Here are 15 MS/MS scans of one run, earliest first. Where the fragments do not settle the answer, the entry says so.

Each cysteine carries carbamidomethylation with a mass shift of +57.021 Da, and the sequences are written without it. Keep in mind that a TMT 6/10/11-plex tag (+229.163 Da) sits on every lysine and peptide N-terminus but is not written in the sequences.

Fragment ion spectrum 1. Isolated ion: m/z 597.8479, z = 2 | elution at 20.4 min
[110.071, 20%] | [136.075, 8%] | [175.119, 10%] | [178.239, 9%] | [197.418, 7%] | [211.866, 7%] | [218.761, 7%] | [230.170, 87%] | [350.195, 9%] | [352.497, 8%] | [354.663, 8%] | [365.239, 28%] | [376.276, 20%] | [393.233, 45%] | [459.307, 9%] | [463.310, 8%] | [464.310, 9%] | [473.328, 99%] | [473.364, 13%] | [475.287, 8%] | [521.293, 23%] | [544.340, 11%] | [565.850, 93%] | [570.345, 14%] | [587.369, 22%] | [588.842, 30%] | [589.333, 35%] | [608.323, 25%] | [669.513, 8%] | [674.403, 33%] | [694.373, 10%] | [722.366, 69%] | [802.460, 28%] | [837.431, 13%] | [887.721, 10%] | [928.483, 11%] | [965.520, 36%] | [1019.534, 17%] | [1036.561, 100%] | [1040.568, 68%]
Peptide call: no reliable match

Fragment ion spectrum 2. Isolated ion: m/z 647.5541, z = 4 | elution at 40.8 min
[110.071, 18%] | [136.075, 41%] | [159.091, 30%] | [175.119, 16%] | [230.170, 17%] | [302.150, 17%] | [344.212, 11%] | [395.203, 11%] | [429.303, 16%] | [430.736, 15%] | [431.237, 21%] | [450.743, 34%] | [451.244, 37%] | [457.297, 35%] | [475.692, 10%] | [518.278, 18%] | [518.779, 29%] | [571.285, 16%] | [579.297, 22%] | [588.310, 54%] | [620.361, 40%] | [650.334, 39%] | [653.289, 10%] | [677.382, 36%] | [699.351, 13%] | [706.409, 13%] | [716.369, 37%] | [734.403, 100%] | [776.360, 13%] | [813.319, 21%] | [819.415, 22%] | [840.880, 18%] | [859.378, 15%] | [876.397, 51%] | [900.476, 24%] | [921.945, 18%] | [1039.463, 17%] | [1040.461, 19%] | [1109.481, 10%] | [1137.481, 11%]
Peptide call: EGYAWAEDKEHCEEYGR - 0.99
Modifications: only the fixed ones
Matched intensity: 34%
Assignments:
110.071,imm. H
136.075,imm. Y
159.091,imm. W
175.119,y(1)
230.170,cleaved tag
395.203,y(3)
475.692,y(7)++
579.297,b(3)
650.334,b(4)
653.289,y(5)
776.360,y(10)++
813.319,y(6)
819.415,b(10)++
840.880,y(11)++
876.397,y(12)++

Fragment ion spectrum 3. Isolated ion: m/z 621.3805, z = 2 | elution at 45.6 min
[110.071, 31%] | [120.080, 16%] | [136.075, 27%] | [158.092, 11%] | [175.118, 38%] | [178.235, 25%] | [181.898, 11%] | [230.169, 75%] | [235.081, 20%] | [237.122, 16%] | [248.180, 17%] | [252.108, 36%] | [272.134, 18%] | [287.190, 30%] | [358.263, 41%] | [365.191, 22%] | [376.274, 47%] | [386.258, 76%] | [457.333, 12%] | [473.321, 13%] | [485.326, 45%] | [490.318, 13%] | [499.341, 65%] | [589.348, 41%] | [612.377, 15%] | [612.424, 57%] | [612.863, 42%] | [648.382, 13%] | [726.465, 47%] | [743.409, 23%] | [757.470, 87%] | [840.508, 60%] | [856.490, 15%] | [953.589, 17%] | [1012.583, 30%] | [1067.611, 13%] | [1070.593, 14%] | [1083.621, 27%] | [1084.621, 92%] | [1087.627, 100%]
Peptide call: GVLINNINR - 0.99
Modifications: only the fixed ones
Matched intensity: 45%
Assignments:
158.092,y(1)-NH3
175.118,y(1)
230.169,cleaved tag
272.134,y(2)-NH3
287.190,b(1)
358.263,a(2)
386.258,b(2)
499.341,b(3)
612.377,prec-H2O++
612.424,b(4)
612.863,prec-NH3++
726.465,b(5)
743.409,y(6)
840.508,b(6)
856.490,y(7)
953.589,b(7)

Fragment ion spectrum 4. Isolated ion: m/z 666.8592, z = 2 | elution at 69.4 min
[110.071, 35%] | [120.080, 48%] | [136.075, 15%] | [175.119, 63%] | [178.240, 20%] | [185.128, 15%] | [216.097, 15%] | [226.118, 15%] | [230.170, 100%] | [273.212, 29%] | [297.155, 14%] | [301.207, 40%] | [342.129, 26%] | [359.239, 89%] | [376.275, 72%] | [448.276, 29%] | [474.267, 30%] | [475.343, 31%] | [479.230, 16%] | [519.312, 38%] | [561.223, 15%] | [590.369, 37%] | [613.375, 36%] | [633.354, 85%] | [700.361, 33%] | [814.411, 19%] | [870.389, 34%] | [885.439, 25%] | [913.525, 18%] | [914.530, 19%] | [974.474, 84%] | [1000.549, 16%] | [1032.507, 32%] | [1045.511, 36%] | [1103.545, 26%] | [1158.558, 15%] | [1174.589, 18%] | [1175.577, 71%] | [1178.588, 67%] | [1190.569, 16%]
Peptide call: AFANPEDALR - 0.99
Modifications: only the fixed ones
Matched intensity: 57%
Assignments:
120.080,imm. F
175.119,y(1)
185.128,int AL
230.170,cleaved tag
273.212,a(1)
301.207,b(1)
342.129,int PED
359.239,y(3)
448.276,b(2)
474.267,y(4)
519.312,b(3)
633.354,b(4)
700.361,y(6)
814.411,y(7)
885.439,y(8)
974.474,b(7)
1032.507,y(9)
1045.511,b(8)

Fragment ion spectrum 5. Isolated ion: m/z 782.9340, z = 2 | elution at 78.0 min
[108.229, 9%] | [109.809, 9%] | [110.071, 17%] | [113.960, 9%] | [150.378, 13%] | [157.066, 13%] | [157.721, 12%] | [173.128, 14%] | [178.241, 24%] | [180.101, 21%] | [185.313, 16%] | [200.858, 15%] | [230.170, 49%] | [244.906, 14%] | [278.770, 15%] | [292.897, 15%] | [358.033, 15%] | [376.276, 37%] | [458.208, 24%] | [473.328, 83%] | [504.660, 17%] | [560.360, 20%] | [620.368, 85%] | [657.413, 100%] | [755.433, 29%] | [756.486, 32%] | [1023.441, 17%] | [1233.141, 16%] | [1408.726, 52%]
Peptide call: no peptide assigned

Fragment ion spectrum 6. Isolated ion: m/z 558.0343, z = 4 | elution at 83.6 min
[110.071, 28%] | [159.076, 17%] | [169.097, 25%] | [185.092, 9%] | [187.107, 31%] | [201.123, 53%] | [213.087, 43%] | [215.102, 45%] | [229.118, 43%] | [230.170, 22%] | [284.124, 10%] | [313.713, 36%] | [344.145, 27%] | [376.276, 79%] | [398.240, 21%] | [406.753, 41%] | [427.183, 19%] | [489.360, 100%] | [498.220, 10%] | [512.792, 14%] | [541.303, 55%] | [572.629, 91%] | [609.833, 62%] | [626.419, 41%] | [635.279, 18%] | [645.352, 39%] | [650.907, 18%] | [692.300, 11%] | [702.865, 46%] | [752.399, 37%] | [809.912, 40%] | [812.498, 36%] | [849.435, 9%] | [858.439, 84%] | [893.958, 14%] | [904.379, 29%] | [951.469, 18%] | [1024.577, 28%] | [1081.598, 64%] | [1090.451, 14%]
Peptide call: no peptide assigned

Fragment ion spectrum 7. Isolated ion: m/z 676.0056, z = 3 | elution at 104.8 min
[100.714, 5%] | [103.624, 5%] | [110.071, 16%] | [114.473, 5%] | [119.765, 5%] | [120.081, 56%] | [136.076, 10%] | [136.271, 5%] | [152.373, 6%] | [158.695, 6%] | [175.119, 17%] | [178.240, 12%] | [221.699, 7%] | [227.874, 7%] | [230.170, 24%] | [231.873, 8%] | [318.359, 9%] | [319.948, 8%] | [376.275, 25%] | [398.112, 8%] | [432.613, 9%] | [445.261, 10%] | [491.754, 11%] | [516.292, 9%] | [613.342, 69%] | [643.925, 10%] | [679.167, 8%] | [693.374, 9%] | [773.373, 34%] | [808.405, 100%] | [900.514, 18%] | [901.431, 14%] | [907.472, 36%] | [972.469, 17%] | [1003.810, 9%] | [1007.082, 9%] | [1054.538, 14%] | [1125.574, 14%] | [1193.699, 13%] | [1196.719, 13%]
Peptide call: GGTFTDVFAQCPGGQVR - 0.99
Modifications: only the fixed ones
Matched intensity: 63%
Assignments:
120.081,imm. F
175.119,y(1)
230.170,cleaved tag
445.261,b(3)
516.292,y(5)
613.342,y(6)
693.374,b(5)
773.373,y(7)
808.405,b(6)
901.431,y(8)
907.472,b(7)
972.469,y(9)
1054.538,b(8)
1125.574,b(9)

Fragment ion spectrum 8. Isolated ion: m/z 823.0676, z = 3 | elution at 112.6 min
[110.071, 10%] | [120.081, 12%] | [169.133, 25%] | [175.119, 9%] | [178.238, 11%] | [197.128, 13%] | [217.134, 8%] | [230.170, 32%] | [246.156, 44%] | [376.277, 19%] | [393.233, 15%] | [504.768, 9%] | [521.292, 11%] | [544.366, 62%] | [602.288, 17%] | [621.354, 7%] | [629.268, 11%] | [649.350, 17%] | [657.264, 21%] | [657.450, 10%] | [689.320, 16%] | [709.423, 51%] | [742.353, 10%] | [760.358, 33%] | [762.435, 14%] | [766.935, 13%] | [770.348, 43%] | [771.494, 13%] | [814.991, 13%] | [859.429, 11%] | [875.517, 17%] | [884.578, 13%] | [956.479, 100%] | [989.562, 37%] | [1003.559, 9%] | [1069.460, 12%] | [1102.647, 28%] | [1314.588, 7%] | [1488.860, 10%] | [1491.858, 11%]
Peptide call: no confident match

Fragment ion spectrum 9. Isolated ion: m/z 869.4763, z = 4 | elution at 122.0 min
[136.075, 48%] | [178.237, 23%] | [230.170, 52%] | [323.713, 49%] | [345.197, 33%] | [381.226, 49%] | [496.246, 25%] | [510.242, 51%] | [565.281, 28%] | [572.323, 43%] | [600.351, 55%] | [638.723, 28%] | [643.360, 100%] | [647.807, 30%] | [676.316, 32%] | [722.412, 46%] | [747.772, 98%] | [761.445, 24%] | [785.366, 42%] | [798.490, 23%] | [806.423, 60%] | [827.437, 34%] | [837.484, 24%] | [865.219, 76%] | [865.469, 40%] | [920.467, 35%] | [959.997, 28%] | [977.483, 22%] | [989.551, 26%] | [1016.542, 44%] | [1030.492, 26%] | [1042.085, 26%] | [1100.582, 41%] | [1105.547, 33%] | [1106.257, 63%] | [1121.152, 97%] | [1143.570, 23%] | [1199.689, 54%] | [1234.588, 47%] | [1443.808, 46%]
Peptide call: DINAYNGQEPTEKLPFPIIDDKNR - 0.99
Modifications: only the fixed ones
Matched intensity: 73%
Assignments:
136.075,imm. Y
230.170,cleaved tag
323.713,y(3)++
345.197,b(1)
381.226,y(4)++
572.323,b(3)
600.351,y(8)++
638.723,y(12)+++
643.360,b(4)
722.412,y(10)++
747.772,y(15)+++
761.445,y(4)
798.490,int PTEKL
806.423,b(5)
865.219,prec-NH3++++
865.469,prec-NH3++++ iso1
920.467,b(6)
959.997,b(13)++
977.483,b(7)
989.551,y(6)
1016.542,b(14)++
1105.547,b(8)
1121.152,y(15)++
1199.689,y(8)
1234.588,b(9)
1443.808,y(10)
Probable second peptide in the scan: GYDYGPHFQGILEANLEGNAGR [z=3] - b(3) 565.281, b(5) 785.366, y(10) 1030.492, y(11) 1143.570

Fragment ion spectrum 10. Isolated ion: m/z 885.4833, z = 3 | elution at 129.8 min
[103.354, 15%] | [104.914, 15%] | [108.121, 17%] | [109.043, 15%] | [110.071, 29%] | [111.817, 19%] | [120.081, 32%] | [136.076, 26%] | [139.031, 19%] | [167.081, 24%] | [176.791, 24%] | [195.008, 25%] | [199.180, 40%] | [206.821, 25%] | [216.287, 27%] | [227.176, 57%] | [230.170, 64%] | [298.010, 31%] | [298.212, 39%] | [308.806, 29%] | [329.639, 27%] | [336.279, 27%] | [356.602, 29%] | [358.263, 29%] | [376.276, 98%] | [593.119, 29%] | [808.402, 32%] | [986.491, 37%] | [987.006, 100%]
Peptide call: unassigned

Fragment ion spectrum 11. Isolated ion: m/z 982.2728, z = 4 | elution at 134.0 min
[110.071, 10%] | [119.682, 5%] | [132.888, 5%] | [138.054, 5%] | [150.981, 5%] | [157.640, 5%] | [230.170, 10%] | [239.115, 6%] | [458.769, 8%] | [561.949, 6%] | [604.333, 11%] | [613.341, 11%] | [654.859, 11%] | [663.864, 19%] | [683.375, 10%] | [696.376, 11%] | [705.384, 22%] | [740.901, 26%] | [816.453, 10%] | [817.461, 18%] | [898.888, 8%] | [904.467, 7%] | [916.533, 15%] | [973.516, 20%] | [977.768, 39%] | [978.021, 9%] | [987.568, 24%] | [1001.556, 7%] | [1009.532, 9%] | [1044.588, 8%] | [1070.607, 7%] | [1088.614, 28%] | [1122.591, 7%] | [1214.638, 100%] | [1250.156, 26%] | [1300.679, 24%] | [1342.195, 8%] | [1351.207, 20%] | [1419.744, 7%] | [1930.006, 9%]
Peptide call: LGASTSAVATHTTAPSGGLAGAGEAGKLEEVMQELR - 0.90
Modifications: only the fixed ones
Matched intensity: 82%
Assignments:
110.071,imm. H
230.170,cleaved tag
239.115,int TH
604.333,b(11)-H2O++
613.341,b(11)++
654.859,b(12)-H2O++
663.864,b(12)++
705.384,b(13)-H2O++
740.901,b(14)-H2O++
816.453,y(12)++
817.461,b(7)
916.533,b(8)
973.516,y(16)++
977.768,prec-H2O++++
978.021,prec-NH3++++
987.568,b(9)
1070.607,b(10)-H2O
1088.614,b(10)
1122.591,y(20)++
1214.638,y(22)++
1250.156,y(23)++
1300.679,y(24)++
1342.195,y(25)-H2O++
1351.207,y(25)++
1419.744,y(26)++

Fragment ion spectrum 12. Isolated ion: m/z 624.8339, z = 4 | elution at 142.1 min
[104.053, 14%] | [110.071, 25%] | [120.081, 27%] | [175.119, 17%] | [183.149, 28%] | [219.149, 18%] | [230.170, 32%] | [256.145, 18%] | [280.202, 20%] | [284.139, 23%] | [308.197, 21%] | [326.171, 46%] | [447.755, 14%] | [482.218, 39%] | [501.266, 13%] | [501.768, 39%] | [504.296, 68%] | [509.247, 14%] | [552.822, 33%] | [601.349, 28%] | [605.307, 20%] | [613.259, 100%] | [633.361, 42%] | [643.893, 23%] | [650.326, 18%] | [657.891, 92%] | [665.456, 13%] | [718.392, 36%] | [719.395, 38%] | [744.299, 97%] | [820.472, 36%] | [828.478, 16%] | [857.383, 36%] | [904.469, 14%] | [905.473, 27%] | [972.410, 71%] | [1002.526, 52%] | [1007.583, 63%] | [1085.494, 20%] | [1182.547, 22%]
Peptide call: unidentified

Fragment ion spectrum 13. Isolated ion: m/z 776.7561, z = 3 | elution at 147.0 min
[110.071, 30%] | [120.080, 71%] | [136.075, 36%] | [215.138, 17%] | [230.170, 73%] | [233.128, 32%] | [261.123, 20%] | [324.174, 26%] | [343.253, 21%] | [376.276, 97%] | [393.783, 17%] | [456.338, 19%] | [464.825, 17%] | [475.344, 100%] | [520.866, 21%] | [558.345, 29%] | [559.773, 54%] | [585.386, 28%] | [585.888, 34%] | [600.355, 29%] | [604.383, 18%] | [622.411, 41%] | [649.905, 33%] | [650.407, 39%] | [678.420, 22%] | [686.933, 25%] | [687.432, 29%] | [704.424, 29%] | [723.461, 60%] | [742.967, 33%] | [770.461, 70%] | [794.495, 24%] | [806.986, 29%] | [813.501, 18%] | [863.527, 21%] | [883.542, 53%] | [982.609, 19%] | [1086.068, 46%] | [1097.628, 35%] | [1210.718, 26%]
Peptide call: GLAELGLVLDAAEAEGVCRR - 0.90
Modifications: only the fixed ones
Matched intensity: 24%
Assignments:
230.170,cleaved tag
324.174,y(5)++
559.773,y(10)++
600.355,b(4)
770.461,b(6)
883.542,b(7)
982.609,b(8)
1210.718,b(10)

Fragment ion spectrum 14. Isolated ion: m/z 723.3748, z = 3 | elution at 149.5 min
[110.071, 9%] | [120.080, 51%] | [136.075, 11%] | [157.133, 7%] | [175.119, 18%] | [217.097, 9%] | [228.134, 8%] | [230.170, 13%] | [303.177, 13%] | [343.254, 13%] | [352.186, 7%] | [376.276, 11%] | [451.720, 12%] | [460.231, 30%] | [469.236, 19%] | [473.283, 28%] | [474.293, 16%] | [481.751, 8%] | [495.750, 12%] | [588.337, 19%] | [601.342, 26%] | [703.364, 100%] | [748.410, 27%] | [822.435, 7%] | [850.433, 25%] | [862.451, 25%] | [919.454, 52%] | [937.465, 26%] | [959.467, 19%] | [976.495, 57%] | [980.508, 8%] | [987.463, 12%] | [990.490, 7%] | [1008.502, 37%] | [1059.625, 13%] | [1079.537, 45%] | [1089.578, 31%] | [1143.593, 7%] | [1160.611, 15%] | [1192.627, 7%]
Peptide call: LMNDFSAALNNFQAVQR - 0.99
Modifications: only the fixed ones
Matched intensity: 81%
Assignments:
120.080,imm. F
175.119,y(1)
228.134,int LN
230.170,cleaved tag
303.177,y(2)
343.254,b(1)
473.283,y(4)
474.293,b(2)
588.337,b(3)
601.342,y(5)
703.364,b(4)
748.410,y(6)
822.435,a(5)
850.433,b(5)
862.451,y(7)
919.454,b(6)-H2O
937.465,b(6)
959.467,y(8)-NH3
976.495,y(8)
980.508,a(7)
990.490,b(7)-H2O
1008.502,b(7)
1079.537,b(8)
1089.578,y(9)
1143.593,y(10)-NH3
1160.611,y(10)
1192.627,b(9)

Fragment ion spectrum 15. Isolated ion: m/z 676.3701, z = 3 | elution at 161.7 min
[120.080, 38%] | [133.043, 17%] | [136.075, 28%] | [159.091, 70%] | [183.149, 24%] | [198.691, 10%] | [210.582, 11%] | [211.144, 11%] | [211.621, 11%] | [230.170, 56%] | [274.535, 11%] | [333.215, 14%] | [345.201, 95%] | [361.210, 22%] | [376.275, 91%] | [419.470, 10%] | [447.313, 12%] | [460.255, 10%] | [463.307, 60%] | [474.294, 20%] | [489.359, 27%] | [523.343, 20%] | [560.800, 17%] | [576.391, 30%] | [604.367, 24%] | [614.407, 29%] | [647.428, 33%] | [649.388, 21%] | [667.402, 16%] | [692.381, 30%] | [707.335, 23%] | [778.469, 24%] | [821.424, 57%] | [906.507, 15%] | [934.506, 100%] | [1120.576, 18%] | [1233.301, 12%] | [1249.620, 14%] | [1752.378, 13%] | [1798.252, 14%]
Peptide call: AYIDELWEMALSK - 0.99
Modifications: only the fixed ones
Matched intensity: 54%
Assignments:
136.075,imm. Y
159.091,imm. W
230.170,cleaved tag
376.275,y(1)
463.307,y(2)
576.391,y(3)
647.428,y(4)
692.381,b(4)
778.469,y(5)
821.424,b(5)
906.507,a(6)
934.506,b(6)
1120.576,b(7)
1249.620,b(8)

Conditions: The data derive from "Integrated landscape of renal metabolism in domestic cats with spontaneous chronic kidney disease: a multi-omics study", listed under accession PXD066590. This one is from Felis catus. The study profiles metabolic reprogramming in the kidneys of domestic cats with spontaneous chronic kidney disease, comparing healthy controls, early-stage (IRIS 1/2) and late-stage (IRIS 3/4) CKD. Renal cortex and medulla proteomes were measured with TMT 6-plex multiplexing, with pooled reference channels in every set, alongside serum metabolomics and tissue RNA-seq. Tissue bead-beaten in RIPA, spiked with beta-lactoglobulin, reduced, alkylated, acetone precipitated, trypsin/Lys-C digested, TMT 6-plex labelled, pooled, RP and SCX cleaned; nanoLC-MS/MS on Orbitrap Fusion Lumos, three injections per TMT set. Conditions of this sample: material: kidney medulla. Proteins were subjected to digestion with trypsin. Instrument | Orbitrap Fusion Lumos.